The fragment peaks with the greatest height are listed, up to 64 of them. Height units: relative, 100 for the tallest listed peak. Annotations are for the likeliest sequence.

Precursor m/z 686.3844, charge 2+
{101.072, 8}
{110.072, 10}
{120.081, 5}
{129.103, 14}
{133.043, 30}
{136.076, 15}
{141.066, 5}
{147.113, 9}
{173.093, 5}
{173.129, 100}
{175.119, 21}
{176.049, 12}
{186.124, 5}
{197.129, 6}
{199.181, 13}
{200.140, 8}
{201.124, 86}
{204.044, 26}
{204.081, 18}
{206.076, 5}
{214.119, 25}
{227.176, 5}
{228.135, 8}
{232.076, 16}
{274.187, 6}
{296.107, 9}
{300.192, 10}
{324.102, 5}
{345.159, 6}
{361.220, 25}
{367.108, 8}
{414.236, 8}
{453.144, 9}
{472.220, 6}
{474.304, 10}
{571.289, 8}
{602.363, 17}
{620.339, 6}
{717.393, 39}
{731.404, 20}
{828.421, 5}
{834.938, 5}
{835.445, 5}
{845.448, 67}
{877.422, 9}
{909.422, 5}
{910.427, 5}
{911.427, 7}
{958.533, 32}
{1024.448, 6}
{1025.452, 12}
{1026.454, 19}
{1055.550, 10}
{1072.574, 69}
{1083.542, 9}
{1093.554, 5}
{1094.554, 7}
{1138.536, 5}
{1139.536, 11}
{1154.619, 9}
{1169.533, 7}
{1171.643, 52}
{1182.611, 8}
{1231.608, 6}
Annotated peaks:
ion	m/z
imm(Q)	101.072
a2	173.129
y1	175.119
internal VN-28	186.124
internal NL-28	200.140
b2	201.124
internal VN	214.119
internal NL	228.135
y2	274.187
b3	300.192
y3	361.220
b4	414.236
y4	474.304
y5	602.363
y6	731.404
y7-17	828.421
y7	845.448
y8	958.533
y9-17	1055.550
y9	1072.574
y10-17	1154.619
y10	1171.643
Proposed sequence: TVVNLNEQISVR
Match confidence: confident
Monoisotopic mass: 1370.7518 Da
Precursor mass error: +1.8 ppm
Share of listed intensity explained: 59%
Bonds covered: 10 of 11
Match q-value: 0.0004
Residues whose order the peaks leave open: T1-V2

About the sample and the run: The specimen is from Actinia fragacea. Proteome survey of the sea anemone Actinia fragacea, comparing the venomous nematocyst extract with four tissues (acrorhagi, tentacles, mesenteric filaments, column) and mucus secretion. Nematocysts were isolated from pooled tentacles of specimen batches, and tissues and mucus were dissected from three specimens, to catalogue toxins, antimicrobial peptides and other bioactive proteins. Sample conditions: extract: SDT buffer protein extract, trypsin digest. Protein digestion was performed with trypsin. For these measurements the instrument was Q Exactive HF and fragmentation was done by HCD.